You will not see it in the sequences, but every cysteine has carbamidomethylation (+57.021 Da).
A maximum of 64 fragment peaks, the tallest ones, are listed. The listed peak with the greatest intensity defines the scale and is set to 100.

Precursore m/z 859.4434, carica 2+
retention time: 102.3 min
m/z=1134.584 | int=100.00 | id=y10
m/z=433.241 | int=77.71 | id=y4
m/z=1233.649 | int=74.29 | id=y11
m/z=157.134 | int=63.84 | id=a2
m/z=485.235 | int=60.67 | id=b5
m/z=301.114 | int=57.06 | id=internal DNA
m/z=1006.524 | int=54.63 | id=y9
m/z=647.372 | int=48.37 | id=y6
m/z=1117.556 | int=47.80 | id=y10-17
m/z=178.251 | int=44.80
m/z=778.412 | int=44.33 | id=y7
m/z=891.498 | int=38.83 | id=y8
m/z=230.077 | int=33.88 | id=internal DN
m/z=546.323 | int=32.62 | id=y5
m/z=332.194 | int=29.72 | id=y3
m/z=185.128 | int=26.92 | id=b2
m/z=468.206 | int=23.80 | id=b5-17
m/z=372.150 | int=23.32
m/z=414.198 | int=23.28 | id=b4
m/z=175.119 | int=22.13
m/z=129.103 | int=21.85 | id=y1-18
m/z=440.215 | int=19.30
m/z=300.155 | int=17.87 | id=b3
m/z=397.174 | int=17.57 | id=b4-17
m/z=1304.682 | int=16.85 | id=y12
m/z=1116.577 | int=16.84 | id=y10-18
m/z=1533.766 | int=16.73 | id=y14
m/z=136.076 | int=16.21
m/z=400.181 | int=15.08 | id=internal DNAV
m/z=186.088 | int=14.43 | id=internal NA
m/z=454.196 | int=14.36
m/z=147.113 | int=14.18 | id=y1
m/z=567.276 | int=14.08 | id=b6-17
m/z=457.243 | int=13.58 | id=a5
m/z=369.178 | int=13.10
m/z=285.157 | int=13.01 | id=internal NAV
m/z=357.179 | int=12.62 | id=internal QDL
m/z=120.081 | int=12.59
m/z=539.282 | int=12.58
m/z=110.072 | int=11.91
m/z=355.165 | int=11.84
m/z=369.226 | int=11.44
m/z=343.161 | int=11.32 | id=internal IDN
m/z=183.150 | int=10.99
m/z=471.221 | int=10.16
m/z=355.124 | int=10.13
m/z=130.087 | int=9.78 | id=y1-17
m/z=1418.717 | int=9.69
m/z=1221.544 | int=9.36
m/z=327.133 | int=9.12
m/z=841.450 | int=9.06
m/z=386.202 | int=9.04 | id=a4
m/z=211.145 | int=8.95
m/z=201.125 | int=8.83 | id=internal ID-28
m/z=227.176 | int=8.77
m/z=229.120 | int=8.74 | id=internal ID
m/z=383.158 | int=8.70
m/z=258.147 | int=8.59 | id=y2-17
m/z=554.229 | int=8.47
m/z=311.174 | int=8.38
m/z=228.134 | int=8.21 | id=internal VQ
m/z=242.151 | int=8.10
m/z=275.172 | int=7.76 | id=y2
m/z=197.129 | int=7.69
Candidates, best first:
1) AIDNAVQDLMTITGQK, 99%
Modifications: none; Formula: C72H124N20O26S; Monoisotopic mass: 1716.8716 Da; Precursor error: +0.4 ppm; Bond coverage: 14 of 15; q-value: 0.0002; Precursor neutral mass: 1716.872 Da

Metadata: Origin (species): Moorella thermoacetica ATCC 39073. Sample conditions: strain: ATCC 39073. Protease for the digest: trypsin. Tandem mass spectra were obtained on Orbitrap Fusion Lumos by means of HCD fragmentation.